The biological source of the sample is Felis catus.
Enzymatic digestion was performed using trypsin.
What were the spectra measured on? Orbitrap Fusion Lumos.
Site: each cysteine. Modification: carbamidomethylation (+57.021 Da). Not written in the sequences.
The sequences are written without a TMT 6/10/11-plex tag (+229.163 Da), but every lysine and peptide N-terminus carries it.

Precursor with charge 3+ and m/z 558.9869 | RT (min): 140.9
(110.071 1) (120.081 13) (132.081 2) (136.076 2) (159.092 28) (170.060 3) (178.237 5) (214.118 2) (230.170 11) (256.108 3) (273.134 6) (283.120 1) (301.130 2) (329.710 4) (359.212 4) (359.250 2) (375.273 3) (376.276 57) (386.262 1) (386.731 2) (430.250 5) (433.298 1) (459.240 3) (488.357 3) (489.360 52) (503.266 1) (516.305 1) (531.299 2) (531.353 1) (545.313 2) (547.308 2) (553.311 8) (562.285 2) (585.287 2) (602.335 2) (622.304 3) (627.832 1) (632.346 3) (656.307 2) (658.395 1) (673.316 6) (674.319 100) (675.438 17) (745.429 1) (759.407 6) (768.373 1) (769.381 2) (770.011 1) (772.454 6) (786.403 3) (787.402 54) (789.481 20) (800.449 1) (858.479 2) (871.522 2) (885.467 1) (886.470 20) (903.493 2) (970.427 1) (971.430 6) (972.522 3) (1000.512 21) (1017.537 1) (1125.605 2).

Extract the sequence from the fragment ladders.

Charge 3+ and m/z 558.9869 put the neutral mass of the precursor at 1673.939 Da.

y series (read from the C-terminus; start 19.018, water plus a proton):
y1 376.276: +357.258 = K(+229.16)
y2 489.360: +113.084 = L/I
y3 675.438: +186.078 = W
y4 789.481: +114.043 = N
How far from the last y ion to MH+? 885.47 = a gap, left open

b ions in order from the N-terminus, measured from a proton (1.007):
b1 359.212: +358.205 = E with the terminal +229.16
b2 430.250: +71.038 = A
b4 674.319: +244.069 = a gap, perhaps D + E, or M(+15.99) + P
b5 787.402: +113.083 = L/I
b6 886.470: +99.068 = V
b7 1000.512: +114.042 = N
From: last b ion; to: whole peptide (MH+ - H2O); difference: 656.42 = a gap, left open

Putting the steps together: EA[244.069]LVNWLK. This is not a full sequence. Each L may be isoleucine.

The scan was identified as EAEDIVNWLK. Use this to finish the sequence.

244.069 = ED (calculated 244.070)
Total: 1673.939 Da calculated, 1673.939 Da from the precursor.

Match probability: 0.99
Ions assigned:
ion	m/z
y1	376.276
y2	489.360
y3	675.438
y4	789.481
b1	359.212
b2	430.250
b4	674.319
b5	787.402
b6	886.470
b7	1000.512
y1-NH3	359.250
y3-NH3^2	329.710
y4-NH3	772.454
y4-NH3^2	386.731
y5-NH3	871.522
b4-H2O	656.307
a3	531.299
a5	759.407
a6	858.479
a7	972.522
precursor-NH3^3	553.311
internal-VN	214.118
internal-NW-CO	273.134
internal-NW	301.130
imm. W	159.092
whole tag	230.170